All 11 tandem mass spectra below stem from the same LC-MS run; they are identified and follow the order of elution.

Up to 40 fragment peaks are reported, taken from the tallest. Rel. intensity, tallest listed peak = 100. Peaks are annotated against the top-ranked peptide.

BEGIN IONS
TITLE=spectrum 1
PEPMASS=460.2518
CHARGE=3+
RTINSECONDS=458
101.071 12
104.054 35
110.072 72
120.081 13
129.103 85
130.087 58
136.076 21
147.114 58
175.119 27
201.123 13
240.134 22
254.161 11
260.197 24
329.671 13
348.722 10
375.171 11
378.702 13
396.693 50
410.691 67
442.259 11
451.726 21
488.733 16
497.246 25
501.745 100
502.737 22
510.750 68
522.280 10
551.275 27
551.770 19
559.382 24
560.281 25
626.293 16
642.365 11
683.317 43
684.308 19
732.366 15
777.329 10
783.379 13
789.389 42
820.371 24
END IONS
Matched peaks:
* 147.11 = y1 +K
* 260.20 = y2 +L
* 559.38 = y5 +VTV
* 348.72 = y6 2+ +H
* 254.16 = b2 +RP
* 497.25 = b4 +QD
* 626.29 = b5 +E
* 683.32 = b6 +G
* 820.37 = b7 +H
* 410.69 = b7 2+
* 510.75 = b9 2+ +VT
* 560.28 = b10 2+ +V
* 129.10 = y1-H2O
* 130.09 = y1-NH3
* 501.75 = b9-H2O 2+
* 551.28 = b10-H2O 2+
* 551.77 = b10-NH3 2+
* 201.12 = VT internal
* 101.07 = imm. Q
* 110.07 = imm. H
Match: RPQDEGHVTVLK, probability 0.90
Calculated mass: 1377.7365 Da; Protein match: Carbon monoxide dehydrogenase (DEACI_1305, A0A8S0WZ83); Protein's organism: Acididesulfobacillus acetoxydans; Neutral mass: 1377.734 Da

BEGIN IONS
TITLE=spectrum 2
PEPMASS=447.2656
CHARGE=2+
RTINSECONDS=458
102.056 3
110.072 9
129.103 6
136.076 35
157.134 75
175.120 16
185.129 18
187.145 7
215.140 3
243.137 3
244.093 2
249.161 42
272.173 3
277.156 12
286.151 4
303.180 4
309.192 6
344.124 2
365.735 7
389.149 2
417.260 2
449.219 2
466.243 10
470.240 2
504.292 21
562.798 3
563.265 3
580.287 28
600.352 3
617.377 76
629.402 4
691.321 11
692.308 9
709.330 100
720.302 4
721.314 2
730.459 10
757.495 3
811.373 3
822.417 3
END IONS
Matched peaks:
* 175.12 = y1 +R
* 417.26 = y3 +NK
* 504.29 = y4 +S
* 617.38 = y5 +L
* 309.19 = y5 2+
* 730.46 = y6 +I
* 365.74 = y6 2+
* 277.16 = b2 +YI
* 600.35 = y5-NH3
* 249.16 = a2
* 136.08 = imm. Y
Match: YILSNKR, probability 0.99
Calculated mass: 892.5131 Da; Protein match: ParE toxin of type II toxin-antitoxin system, parDE (DEACI_2556, A0A8S0Y3A9); Protein's organism: Acididesulfobacillus acetoxydans; Neutral mass: 892.517 Da
Likely co-fragmented peptide: AIENYQR, 2+, precursor 447.23. Ions: b2 185.13, y2 303.18, y3 466.24, y4 580.29, y5 709.33, y6 822.42

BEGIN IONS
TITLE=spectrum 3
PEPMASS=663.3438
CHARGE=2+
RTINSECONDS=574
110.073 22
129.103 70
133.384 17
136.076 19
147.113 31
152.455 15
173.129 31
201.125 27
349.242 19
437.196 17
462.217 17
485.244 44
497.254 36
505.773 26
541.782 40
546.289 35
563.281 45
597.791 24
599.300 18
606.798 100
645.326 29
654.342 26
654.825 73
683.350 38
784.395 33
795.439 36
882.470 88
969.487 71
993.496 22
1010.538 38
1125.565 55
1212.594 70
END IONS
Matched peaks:
* 147.11 = y1 +K
* 795.44 = y6
* 882.47 = y7 +S
* 1010.54 = y8 +Q
* 505.77 = y8 2+
* 1125.57 = y9 +D
* 563.28 = y9 2+
* 1212.59 = y10 +S
* 606.80 = y10 2+
* 201.13 = b2 +IS
* 129.10 = y1-H2O
* 993.50 = y8-NH3
* 497.25 = y8-NH3 2+
* 597.79 = y10-H2O 2+
* 173.13 = a2
* 654.34 = p-H2O 2+
* 654.83 = p-NH3 2+
* 136.08 = imm. Y
Match: ISDQSSYRIEK, probability 0.99
Calculated mass: 1324.6623 Da; Protein match: Probable butyrate kinase (buk, A0A8S0WVZ8); Protein's organism: Acididesulfobacillus acetoxydans; Neutral mass: 1324.673 Da
Likely co-fragmented peptide: EDIGQTHEELR, 2+, precursor 663.82. Ions: y4 546.29, y5 683.35, y6 784.40, y8 969.49

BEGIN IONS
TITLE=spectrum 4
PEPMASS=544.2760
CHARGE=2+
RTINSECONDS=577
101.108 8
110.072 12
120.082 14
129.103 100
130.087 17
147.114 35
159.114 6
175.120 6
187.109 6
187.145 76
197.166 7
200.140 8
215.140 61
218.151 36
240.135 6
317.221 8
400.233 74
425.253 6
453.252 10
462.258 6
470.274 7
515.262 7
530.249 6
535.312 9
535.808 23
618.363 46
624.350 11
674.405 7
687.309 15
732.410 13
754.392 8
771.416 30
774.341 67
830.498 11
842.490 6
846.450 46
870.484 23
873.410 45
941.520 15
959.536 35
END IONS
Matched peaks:
* 175.12 = y1 +R
* 400.23 = y4 +PGA
* 515.26 = y5 +D
* 687.31 = y7 +GD
* 774.34 = y8 +S
* 873.41 = y9 +V
* 215.14 = b2 +TL
* 187.15 = a2
Match: TLVSGDDPGAR, probability 0.99
Calculated mass: 1086.5306 Da; Protein match: 3-hydroxyacyl-CoA dehydrogenase, NAD binding domain protein (DEACI_1576, A0A8S0WYR0); Protein's organism: Acididesulfobacillus acetoxydans; Neutral mass: 1086.537 Da
Likely co-fragmented peptide: KLNNPGFVAK, 2+, precursor 544.32. Ions: y1 147.11, y2 218.15, y3 317.22, b4 470.27, y6 618.36, b6 624.35, y7 732.41, b7 771.42, y8 846.45, b8 870.48, b9 941.52, y9 959.54

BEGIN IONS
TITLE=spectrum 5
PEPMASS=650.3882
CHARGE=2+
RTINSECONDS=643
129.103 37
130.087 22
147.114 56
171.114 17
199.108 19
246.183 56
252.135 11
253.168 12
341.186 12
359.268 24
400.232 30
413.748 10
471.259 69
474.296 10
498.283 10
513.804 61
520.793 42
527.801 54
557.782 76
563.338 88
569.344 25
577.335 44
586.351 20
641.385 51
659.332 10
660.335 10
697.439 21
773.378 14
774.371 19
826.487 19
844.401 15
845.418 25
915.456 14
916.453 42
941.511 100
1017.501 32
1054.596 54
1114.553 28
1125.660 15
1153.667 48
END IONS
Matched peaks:
* 147.11 = y1 +K
* 246.18 = y2 +V
* 359.27 = y3 +I
* 474.30 = y4 +D
* 569.34 = b5
* 697.44 = b6 +K
* 826.49 = b7 +E
* 413.75 = b7 2+
* 941.51 = b8 +D
* 471.26 = b8 2+
* 1054.60 = b9 +I
* 527.80 = b9 2+
* 1153.67 = b10 +V
* 577.34 = b10 2+
* 129.10 = y1-H2O
* 130.09 = y1-NH3
* 253.17 = b2-NH3
* 641.39 = p-H2O 2+
* 171.11 = GL internal
Match: IREGLKEDIVK, probability 0.99
Calculated mass: 1298.7558 Da; Protein match: Hydroxylamine reductase (hcp, A0A8S0W699); Protein's organism: Acididesulfobacillus acetoxydans; Neutral mass: 1298.762 Da
Likely co-fragmented peptide: IAPTAANMQPQR, 2+, precursor 649.34. Ions: y3 400.23, y5 659.33, y6 773.38, y8 915.46

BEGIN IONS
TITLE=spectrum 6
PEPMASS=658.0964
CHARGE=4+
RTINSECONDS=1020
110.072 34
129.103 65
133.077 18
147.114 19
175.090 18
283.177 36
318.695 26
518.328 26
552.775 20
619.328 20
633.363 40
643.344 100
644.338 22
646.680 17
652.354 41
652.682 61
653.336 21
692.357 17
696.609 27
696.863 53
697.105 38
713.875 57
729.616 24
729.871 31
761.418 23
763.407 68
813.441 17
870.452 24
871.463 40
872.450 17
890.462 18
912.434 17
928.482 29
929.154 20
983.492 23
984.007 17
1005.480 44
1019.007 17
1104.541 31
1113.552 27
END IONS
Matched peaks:
* 147.11 = y1 +K
* 518.33 = y5
* 633.36 = y6 +D
* 761.42 = y7 +Q
* 890.46 = y8 +E
* 1005.48 = y9 +D
* 1104.54 = y10 +V
* 552.78 = y10 2+
* 983.49 = y18 2+
* 1019.01 = y19 2+ +A
* 713.88 = b13 2+
* 763.41 = b14 2+ +V
* 870.45 = b16 2+ +VD
* 129.10 = y1-H2O
* 872.45 = y8-H2O
* 110.07 = imm. H
Match: HKDIVAGGEDKYLVVDEQDGSVKK, probability 0.90
Calculated mass: 2628.3395 Da; Protein match: Dimethyl sulfoxide reductase DmsA (DEACI_1722, A0A8S0WHC7); Protein's organism: Acididesulfobacillus acetoxydans; Neutral mass: 2628.356 Da

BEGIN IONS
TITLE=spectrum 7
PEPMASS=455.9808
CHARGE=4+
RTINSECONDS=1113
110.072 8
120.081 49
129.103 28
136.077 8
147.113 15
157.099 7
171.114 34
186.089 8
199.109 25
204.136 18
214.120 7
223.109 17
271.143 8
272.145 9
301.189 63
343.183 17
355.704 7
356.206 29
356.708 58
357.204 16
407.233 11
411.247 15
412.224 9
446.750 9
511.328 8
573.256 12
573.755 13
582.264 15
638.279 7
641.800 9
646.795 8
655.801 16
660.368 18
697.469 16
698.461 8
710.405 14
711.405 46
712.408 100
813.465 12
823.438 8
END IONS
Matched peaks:
* 147.11 = y1 +K
* 204.14 = y2 +G
* 301.19 = y3 +P
* 511.33 = y5 +PL
* 582.26 = b10 2+
* 655.80 = b11 2+ +F
* 129.10 = y1-H2O
* 573.26 = b10-H2O 2+
* 573.76 = b10-NH3 2+
* 646.80 = b11-H2O 2+
* 110.07 = imm. H
* 120.08 = imm. F
* 136.08 = imm. Y
Match: FGHYKEGQESFPLPGK, probability 0.90
Calculated mass: 1819.8893 Da; Protein match: Phosphoglucomutase (DEACI_2489, A0A8S0X5N7); Protein's organism: Acididesulfobacillus acetoxydans; Neutral mass: 1819.894 Da

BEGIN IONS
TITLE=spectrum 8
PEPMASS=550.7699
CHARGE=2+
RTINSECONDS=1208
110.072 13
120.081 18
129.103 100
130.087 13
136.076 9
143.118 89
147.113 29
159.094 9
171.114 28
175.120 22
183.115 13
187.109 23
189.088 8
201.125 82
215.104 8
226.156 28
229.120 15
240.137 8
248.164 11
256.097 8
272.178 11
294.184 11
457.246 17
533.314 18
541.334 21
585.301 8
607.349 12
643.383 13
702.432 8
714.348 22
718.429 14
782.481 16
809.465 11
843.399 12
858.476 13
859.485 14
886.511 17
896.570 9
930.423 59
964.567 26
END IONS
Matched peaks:
* 147.11 = y1 +K
* 294.18 = y2 +F
* 457.25 = y3 +Y
* 585.30 = y4 +Q
* 714.35 = y5 +E
* 843.40 = y6 +E
* 930.42 = y7 +S
* 171.11 = b2 +GL
* 129.10 = y1-H2O
* 130.09 = y1-NH3
* 240.14 = b3-H2O
* 143.12 = a2
* 120.08 = imm. F
* 136.08 = imm. Y
Match: GLSEEQYFK, probability 0.99
Calculated mass: 1099.5186 Da; Protein match: GrpB/Dephospho-CoA kinase (DEACI_0815, A0A8S0XCR9); Protein's organism: Acididesulfobacillus acetoxydans; Neutral mass: 1099.525 Da

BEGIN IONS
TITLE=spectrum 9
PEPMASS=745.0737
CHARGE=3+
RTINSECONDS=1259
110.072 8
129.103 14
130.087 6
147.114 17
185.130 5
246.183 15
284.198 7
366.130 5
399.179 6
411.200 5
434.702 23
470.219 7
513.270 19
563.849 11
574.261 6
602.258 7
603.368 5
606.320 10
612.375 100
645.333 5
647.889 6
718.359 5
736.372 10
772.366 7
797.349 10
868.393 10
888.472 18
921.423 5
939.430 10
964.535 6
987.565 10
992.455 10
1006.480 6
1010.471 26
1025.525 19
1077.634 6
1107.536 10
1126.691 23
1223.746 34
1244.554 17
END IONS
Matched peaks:
* 147.11 = y1 +K
* 1126.69 = y11
* 563.85 = y11 2+
* 1223.75 = y12 +P
* 612.38 = y12 2+
* 647.89 = y13 2+ +A
* 411.20 = b5
* 797.35 = b10
* 868.39 = b11 +A
* 939.43 = b12 +A
* 1010.47 = b13 +A
* 1107.54 = b14 +P
* 129.10 = y1-H2O
* 130.09 = y1-NH3
* 603.37 = y12-H2O 2+
* 921.42 = b12-H2O
* 992.46 = b13-H2O
* 1244.55 = b16-NH3
* 185.13 = AL internal
Match: GPGAQGGGSQAAAPPGTALKDIAIK, probability 0.85
Calculated mass: 2232.1862 Da; Protein match: Sporulation and spore germination (DEACI_0140, A0A8S0WKP5); Protein's organism: Acididesulfobacillus acetoxydans; Neutral mass: 2232.199 Da
Likely co-fragmented peptide: YDSVHGILEDDVK, 2+, precursor 745.37. Ions: y2 246.18, b3 366.13, b5 602.26, b7 772.37, y8 888.47, y9 1025.53

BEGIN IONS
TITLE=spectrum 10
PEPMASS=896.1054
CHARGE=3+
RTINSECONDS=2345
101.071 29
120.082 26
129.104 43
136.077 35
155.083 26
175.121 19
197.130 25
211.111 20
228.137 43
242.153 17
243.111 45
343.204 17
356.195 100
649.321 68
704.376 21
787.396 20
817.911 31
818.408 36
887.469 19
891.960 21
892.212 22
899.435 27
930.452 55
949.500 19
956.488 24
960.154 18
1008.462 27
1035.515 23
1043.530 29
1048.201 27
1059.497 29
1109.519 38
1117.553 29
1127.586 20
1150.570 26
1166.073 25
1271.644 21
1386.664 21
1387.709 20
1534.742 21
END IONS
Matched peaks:
* 649.32 = y5
* 930.45 = y8 +GSH
* 1043.53 = y9 +L
* 1271.64 = y11 +DI
* 1386.66 = y12 +D
* 817.91 = y14 2+ +TF
* 899.44 = y15 2+ +Y
* 1008.46 = y17 2+ +SM
* 1109.52 = y19 2+ +TT
* 1166.07 = y20 2+ +I
* 228.14 = b2 +IN
* 356.20 = b3 +Q
* 129.10 = y1-H2O
* 211.11 = b2-NH3
* 1059.50 = b19-NH3 2+
* 242.15 = QI internal
* 243.11 = NQ internal
* 343.20 = QIT internal
* 101.07 = imm. Q
* 120.08 = imm. F
* 136.08 = imm. Y
* 818.41 = y14 2+ M+1
Match: INQITTSMYTFDDILGSHPEFEK, probability 0.90
Calculated mass: 2685.2632 Da; Neutral mass: 2685.294 Da

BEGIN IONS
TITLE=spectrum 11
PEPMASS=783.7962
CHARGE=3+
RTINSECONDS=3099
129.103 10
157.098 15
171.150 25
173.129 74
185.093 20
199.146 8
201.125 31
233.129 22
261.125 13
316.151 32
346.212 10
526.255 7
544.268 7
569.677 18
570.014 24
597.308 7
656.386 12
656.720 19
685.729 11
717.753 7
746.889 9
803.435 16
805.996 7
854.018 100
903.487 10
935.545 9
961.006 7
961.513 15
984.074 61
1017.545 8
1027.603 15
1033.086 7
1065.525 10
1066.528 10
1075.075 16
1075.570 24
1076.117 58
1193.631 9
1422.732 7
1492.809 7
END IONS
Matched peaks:
* 854.02 = y15 2+
* 935.55 = y16 2+ +Y
* 984.07 = y17 2+ +P
* 1027.60 = y18 2+ +S
* 1076.12 = y19 2+ +P
* 717.75 = y19 3+
* 199.15 = b2 +VV
* 171.15 = a2
Match: VVPSPYPLEIIELGIVDRLAR, probability 0.90
Calculated mass: 2348.3468 Da; Protein match: Carbamate kinase (DEACI_0288, A0A8S0XD03); Protein's organism: Acididesulfobacillus acetoxydans; Neutral mass: 2348.367 Da
Likely co-fragmented peptide: SLDLDSIIAEVKAQYEDIAQK, 3+, precursor 783.75. Ions: b2 201.13, b3 316.15, y3 346.21, b5 544.27, y9 1065.53

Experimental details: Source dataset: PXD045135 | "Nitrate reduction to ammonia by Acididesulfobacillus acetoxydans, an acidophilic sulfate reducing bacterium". The material is from Acididesulfobacillus acetoxydans. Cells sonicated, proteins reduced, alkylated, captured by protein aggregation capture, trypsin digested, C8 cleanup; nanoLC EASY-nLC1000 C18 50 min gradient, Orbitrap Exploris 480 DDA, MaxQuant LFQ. Conditions of this sample: strain: DSM 29876; material: cells; medium: anoxic basal medium with glycerol and yeast extract; time: mid-exponential phase; treatment: nitrate as electron acceptor (20 mM nitrate). The protein sample was treated with trypsin for digestion. Measured on Orbitrap Exploris 480 (HCD).